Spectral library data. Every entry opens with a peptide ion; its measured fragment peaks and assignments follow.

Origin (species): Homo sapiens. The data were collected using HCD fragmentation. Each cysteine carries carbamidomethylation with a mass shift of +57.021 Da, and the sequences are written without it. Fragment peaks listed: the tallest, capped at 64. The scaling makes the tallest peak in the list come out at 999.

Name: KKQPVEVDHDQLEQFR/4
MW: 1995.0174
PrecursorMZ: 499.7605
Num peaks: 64
110.073 124 Imm-H
120.082 289 Imm-F
129.103 233 b_2^2+
130.088 75
136.077 116
147.114 117
169.135 76
175.120 107 y_1
185.167 71
187.146 186
201.125 87
215.141 139
218.639 53
227.152 59
239.152 88
241.988 67
249.126 77
250.990 475
253.095 102
256.179 76
268.173 48
276.687 217
313.006 60
322.190 141 y_2
384.238 479
386.219 74
433.225 60 y_3-NH3
450.249 213 y_3
453.293 50
464.961 999
465.955 53
473.962 907
474.958 58
493.948 57
495.996 64
536.762 134 y_8^2+
561.285 66 y_4-H2O
571.791 80
579.295 139 y_4
580.286 89 b_10-NH3^2+
585.774 50 y_9-NH3^2+
588.301 56
589.285 112
594.278 75 y_9^2+
594.775 108 y_9^2+ isotope
599.831 55
610.263 83
643.803 90 y_10^2+
652.330 75
652.831 79 b_11^2+
656.371 86
666.303 49
674.788 50
691.326 58
692.373 80 y_5
699.327 205 y_11-H2O^2+
699.830 263 y_11-NH3^2+
708.332 213 y_11^2+
708.836 265 y_11^2+ isotope
783.468 82
820.443 80 y_6
821.432 61
935.469 115 y_7
977.396 58
Match probability: 0.90

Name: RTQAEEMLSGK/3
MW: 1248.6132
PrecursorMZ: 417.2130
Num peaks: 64
110.072 30
120.082 39
129.103 234 y_1-H2O
130.050 148
130.087 106 y_1-NH3
147.113 201 y_1
157.109 23
167.082 26
172.117 22
175.119 27
183.113 25 int LS-H2O
186.124 81 y_2-H2O
193.612 102 b_3^2+
201.088 88 int AE
201.124 32 int LS
204.135 381 y_2
213.135 21
214.131 24
217.137 42 int ML-CO
233.096 41 int EM-CO
241.083 95 int EE-H2O
245.135 21 int ML
258.157 238 b_2
259.092 41 int EE
261.092 41 int EM
273.156 95 y_3-H2O
275.184 171
291.167 999 y_3
325.164 26
330.128 22 int AEE
342.191 79
358.221 124 a_3
369.186 23 b_3-NH3
371.229 21
372.124 26
386.214 811 b_3
404.251 506 y_4
412.232 103
429.259 485 a_4
434.991 26
440.226 130 b_4-NH3
457.254 775 b_4
535.294 349 y_5
558.305 179 a_5
569.268 32 b_5-NH3
574.667 26
586.211 30
586.297 504 b_5
646.323 117 y_6-H2O
664.335 406 y_6
687.341 162 a_6
697.328 28 b_6-H2O
698.322 35
699.315 37
715.337 490 b_6
757.354 51
775.364 120 y_7-H2O
776.377 36
793.377 90 y_7
829.386 27
846.380 50 b_7
848.382 32
942.143 25
1201.212 28
Match probability: 0.99

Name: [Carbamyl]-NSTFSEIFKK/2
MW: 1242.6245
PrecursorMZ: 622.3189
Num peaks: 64
102.055 131 Imm-E
115.050 658
120.081 999 Imm-F
129.102 981 y_1-H2O
130.086 280 y_1-NH3
136.075 346
147.113 485 y_1
157.060 143
158.056 512 b_1
174.087 124
175.119 232
183.076 199
183.148 147
185.092 213
186.123 228
200.103 352
202.083 159
211.143 137
213.086 355
214.117 408
221.128 150
227.077 226 b_2-H2O
245.088 156 b_2
247.107 204
265.118 447
272.171 127
275.207 399 y_2
276.170 312
283.102 295
298.175 229
301.113 147
310.113 208
311.096 222
328.124 329 b_3-H2O
329.108 153 b_3-NH3
329.144 129
330.163 134 int SEI
346.138 167 b_3
357.248 235
364.150 140 int FSE
369.212 205
379.198 143
397.207 301
422.276 320 y_3
441.267 298
476.239 194
477.234 178 int FSEI
478.274 133
535.355 162 y_4
592.317 295
599.851 170
600.355 207
615.288 125
713.455 189
739.388 400
751.434 614 y_6
756.413 196
854.414 382
864.502 134
881.518 287
898.501 623 y_7
951.466 393
999.543 180 y_8
1086.594 191
Match probability: 0.99